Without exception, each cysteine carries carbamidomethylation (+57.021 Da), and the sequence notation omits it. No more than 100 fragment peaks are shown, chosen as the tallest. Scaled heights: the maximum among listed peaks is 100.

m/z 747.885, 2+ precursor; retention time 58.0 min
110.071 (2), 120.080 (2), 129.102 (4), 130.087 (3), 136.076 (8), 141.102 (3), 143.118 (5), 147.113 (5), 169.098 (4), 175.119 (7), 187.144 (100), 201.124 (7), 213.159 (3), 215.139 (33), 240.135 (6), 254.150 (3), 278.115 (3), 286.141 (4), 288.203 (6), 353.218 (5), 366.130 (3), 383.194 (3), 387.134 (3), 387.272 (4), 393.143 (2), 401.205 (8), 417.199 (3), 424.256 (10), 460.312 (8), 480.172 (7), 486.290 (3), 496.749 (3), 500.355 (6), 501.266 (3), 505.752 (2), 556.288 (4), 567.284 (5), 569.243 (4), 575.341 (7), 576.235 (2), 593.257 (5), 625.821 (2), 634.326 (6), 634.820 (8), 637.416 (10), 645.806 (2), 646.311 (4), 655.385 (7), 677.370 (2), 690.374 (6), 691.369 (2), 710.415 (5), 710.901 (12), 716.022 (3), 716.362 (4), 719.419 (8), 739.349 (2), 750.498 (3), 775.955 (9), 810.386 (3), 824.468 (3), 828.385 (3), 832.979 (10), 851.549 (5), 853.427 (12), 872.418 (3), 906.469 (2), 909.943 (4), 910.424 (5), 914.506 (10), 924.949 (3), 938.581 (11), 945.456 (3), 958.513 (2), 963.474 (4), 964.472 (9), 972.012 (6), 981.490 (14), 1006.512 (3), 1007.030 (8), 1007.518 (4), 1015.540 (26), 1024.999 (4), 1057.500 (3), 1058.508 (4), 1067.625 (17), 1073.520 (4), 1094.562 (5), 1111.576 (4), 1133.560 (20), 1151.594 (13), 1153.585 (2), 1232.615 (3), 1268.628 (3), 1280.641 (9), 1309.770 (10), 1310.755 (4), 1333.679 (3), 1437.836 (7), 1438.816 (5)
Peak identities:
y1-H2O	129.102
y1-NH3	130.087
Y immonium	136.076
y1	147.113
a2	187.144
b2	215.139
b4-H2O	383.194
b4	401.205
y4	460.312
y5	575.341
y6	690.374
y7	853.427
y8-H2O	963.474
y8-NH3	964.472
y8	981.490
y9	1094.562
y10	1151.594
y11	1280.641
Call: TLEGIQYDN(deam)SLLK
Certainty: 0.90
Mods: deamidation on N9
Chemical formula: C66H107N15O24
Calculated monoisotopic mass: 1493.7613 Da
Share of listed intensity explained: 37%
Cleavages seen: 9 of 12
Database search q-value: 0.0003
Protein: Inhibitor of nuclear factor kappa-B kinase-interacting protein (Ikbip, Q9DBZ1)
Observed mass: 1493.755 Da
Residues whose order the peaks leave open: T1-L2, S10-L12

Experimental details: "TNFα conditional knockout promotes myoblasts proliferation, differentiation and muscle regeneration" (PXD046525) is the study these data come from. Organism(s): Mus musculus. Sample details: material: primary myoblasts; genotype: floxed control (Tnf flox); time: 2 days differentiation; extract: cytoplasmic protein fraction. The peptides come from proteins digested with trypsin. The fragmentation method was HCD, and the measurements were made on Orbitrap Exploris 480.